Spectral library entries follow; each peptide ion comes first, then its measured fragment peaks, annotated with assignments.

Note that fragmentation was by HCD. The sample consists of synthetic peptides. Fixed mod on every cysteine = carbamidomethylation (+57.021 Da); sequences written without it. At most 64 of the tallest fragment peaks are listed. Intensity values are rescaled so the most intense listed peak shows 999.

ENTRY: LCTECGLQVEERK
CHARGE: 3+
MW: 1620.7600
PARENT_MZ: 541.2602
      m/z   rel_int       Ion
  129.102        16    y1-H2O
  131.118        96
  133.043        10 imm. C(cam)
  147.113        10        y1
  157.134        14
  231.097        11 internal TE
  246.127        64        a2
  257.095        54
  274.122       185        b2
  284.160        21
  303.214        20        y2
  315.631        10
  330.687        13    y5(2+)
  375.169        12        b3
  386.204        11 y6-NH3(2+)
  394.717        16    y6(2+)
  432.256        20        y3
  440.721        11
  444.219        55
  467.225        16
  479.769        21    y8(2+)
  497.562        13
  499.247        12
  503.566        80   y12(3+)
  504.921        88
  509.309        30
  529.581        14
  535.256        76 precursor-H2O(3+)
  559.785       106    y9(2+)
  561.299        49        y4
  615.301        21 y10-H2O(2+)
  624.306       111   y10(2+)
  660.369        65        y5
  665.825        24 y11-H2O(2+)
  666.322        26 y11-NH3(2+)
  674.830       999   y11(2+)
  679.824        11
  691.822        27
  700.336        16
  721.264        33        b6
  727.395        15
  745.840        19 y12-H2O(2+)
  746.333        33 y12-NH3(2+)
  754.845       363   y12(2+)
  788.427        39        y6
  958.534        12        y8
 1118.564        11        y9
Match probability: 99%

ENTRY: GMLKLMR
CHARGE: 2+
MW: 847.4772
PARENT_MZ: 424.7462
      m/z   rel_int       Ion
  113.071       267
  120.081       699
  129.102       877
  130.086       212
  136.075        38
  147.113       407
  161.074       381        a2
  175.119       210        y1
  189.069       381        b2
  197.165        29
  207.113       210 b4-NH3(2+)
  216.134        48
  227.174        33
  235.108       124
  242.187       136 internal LK
  257.135        37
  260.197       134
  265.657        51 y4-NH3(2+)
  274.173       132    y4(2+)
  294.181        35
  299.221        51
  302.152        61        b3
  306.159       185        y2
  307.734        54
  330.714       524    y5(2+)
  337.733        27
  351.250       123
  363.202        36
  368.713        33
  373.281        69
  383.226        37
  393.221        48
  396.232       145    y6(2+)
  400.747        31
  402.215        46    y3-NH3
  407.226        76
  415.245       174
  415.724        69
  415.777        98
  416.215        53
  419.243       812        y3
  442.303        37
  458.276        59
  468.355        52
  476.284       107
  486.367       138
  487.298        39
  521.317        44
  530.312        37    y4-NH3
  543.333        63        b5
  547.338       999        y4
  555.237        31
  555.386        58
  571.360        42
  589.372       201
  614.459       351
  643.399        43    y5-NH3
  660.422       848        y5
  683.477        42
  684.457        38
  701.491       587
  702.485       276
  703.461        37
  711.473        32
Match probability: 99%

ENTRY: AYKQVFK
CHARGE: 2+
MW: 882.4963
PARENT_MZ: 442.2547
      m/z   rel_int       Ion
  110.071        33
  112.075        27
  112.087        24
  120.081       214    imm. F
  129.102       999    y1-H2O
  130.065        26
  130.086       244    y1-NH3
  136.076       512    imm. Y
  147.113       324        y1
  175.120        90
  183.149        46
  197.128        58
  200.140        34 internal QV-CO
  207.113       579        a2
  210.124        26
  215.139        95
  226.155        81
  228.134        49 internal QV
  231.149        36
  235.108        61        b2
  239.149        29
  240.135        41
  247.143        31 internal VF
  276.170        39    y2-H2O
  281.672        42
  292.166        58 internal YK
  294.181       189        y2
  312.688        45
  316.690        59 y5-NH3(2+)
  321.199        61
  325.207        62    y5(2+)
  339.205        31
  355.205        27
  356.228       102 internal KQV
  375.205        34 internal QVF
  382.258        60
  384.227        28
  385.237        31
  393.252       126        y3
  406.736       213    y6(2+)
  416.261        74
  420.225        32 internal YKQ
  433.258       173
  473.251        32    b4-H2O
  484.260        26
  491.259        81        b4
  498.280        52
  503.299       136    y4-H2O
  504.284       164    y4-NH3
  513.296       185
  519.287        24
  521.307       213        y4
  544.353        67
  573.305        29    b5-NH3
  590.334        78        b5
  623.372        26
  624.366        30
  631.395        39
  632.384        38    y5-NH3
  641.393       174
  649.403       482        y5
  737.403        36        b6
  738.389        28
  812.469       104        y6
Match probability: 99%

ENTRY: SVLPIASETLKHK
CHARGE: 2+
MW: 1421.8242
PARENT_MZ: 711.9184
      m/z   rel_int       Ion
  129.102        26    y1-H2O
  147.112        37        y1
  159.112        33        a2
  175.118        13
  183.149        18
  187.090        14
  187.107       217        b2
  255.170        23
  282.180        17    b3-H2O
  284.172        89        y2
  298.175        19
  300.191       147        b3
  397.242        34        b4
  412.269        21        y3
  469.253        16
  553.243        22
  553.331        55
  553.742        77
  562.327       999   y10(2+)
  581.367        19        b6
  589.303        25
  607.307        24
  609.856        16 y11-H2O(2+)
  617.830        32
  618.333        77
  618.868       445   y11(2+)
  627.270        15
  638.868        15   b12(2+)
  647.873        58
  671.851        20
  680.329        19
  680.848        16
  683.350        17
  684.343        21
  689.354        18
  690.324        29
  693.321        17
  693.849        34
  694.352        38
  702.351        93
  702.925       307
  703.861        17
  705.341        14
  705.668        16
  706.322        21
  707.368        16
  729.723        13
  741.423        15
  755.439        23        y6
  842.475        71        y7
  848.418        14
  913.512        78        y8
 1026.596        24        y9
 1041.516        16
 1105.635        15   y10-H2O
 1123.647       378       y10
 1123.938        16
 1139.673        27       b11
 1154.220        15
 1207.132        16
 1236.717        20       y11
 1237.745        19
 1258.708        17   b12-H2O
 1389.936        13
Match probability: 99%

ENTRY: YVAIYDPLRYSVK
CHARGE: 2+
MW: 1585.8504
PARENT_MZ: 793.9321
      m/z   rel_int       Ion
  120.081       110
  129.102       318    y1-H2O
  147.112       250        y1
  147.423       137
  175.118       270
  213.086       187 internal DP
  235.143       353        a2
  263.139       386        b2
  272.170        88
  288.203        85
  298.175        89
  326.171       182 internal DPL
  334.176       856        b3
  335.149       506
  419.265       177        a4
  447.260       243        b4
  450.177       117
  455.212       128
  461.161        99
  476.160        92
  476.196        91
  496.278        85        y4
  578.272       170
  615.312        88
  623.227       108
  627.349       149   y10(2+)
  639.345       119
  653.277        93
  662.868       539   y11(2+)
  691.357       132
  712.401       179   y12(2+)
  723.885       142
  725.351       224        b6
  730.846       100
  734.412        90
  753.956       223
  754.456       259
  761.941       936
  762.356       999
  766.521       120
  766.898        98
  771.885       219
  776.384       155
  784.929       313 precursor-H2O(2+)
  785.399       369
  802.408       154
  804.438       191
  862.512       777        y7
  897.459       125
  965.478       180
  977.541       337        y8
 1004.556       114
 1108.489       116
 1112.504       102
 1133.594       114
 1140.605       567        y9
 1253.674       224
 1254.680       286
 1259.578       138
 1262.650       142
 1263.635       100
 1324.733       269       y11
 1341.694        98       b11
 1440.754       204       b12
Match probability: 99%

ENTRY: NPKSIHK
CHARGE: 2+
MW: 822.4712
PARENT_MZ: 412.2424
      m/z   rel_int       Ion
  101.107        57    imm. K
  110.072       161    imm. H
  120.081       230
  129.102       797    y1-H2O
  129.113        50
  130.087       326    y1-NH3
  136.075        58
  147.113       481        y1
  175.118       112
  184.107        86        a2
  189.128        47
  195.077       216    b2-NH3
  212.102        58        b2
  226.155       160 internal PK
  243.116        62
  248.149        38
  251.151        43 internal IH
  260.137        40
  266.161       188    y2-H2O
  272.070        53
  278.150       175
  282.168        55
  284.171       292        y2
  291.173        49
  297.691        41 y5-H2O(2+)
  298.184        48 y5-NH3(2+)
  306.144       122
  306.696        51    y5(2+)
  316.680        48
  320.171        72 internal SIH-H2O
  323.171        78    b3-NH3
  338.181       180 internal SIH
  339.688        86
  346.216       475 y6-H2O(2+)
  348.196        71
  355.221       999    y6(2+)
  356.192        66
  381.220        96
  392.193        63
  394.723       179
  397.253        49        y3
  403.238       104 precursor-H2O(2+)
  403.732       318 precursor-NH3(2+)
  409.222        62    b4-H2O
  427.230        58        b4
  466.277       275    y4-H2O
  478.271        50
  484.288       448        y4
  505.276        57
  522.303        79    b5-H2O
  535.335        60
  540.310        72        b5
  563.333       145 internal PKSIH
  581.340       112
  594.365       132
  612.383       326        y5
  632.348        54
  649.385        76
  660.351        72    b6-NH3
  677.374       126        b6
  678.367        73
  691.424        95    y6-H2O
  695.390        75
  709.436       423        y6
Match probability: 99%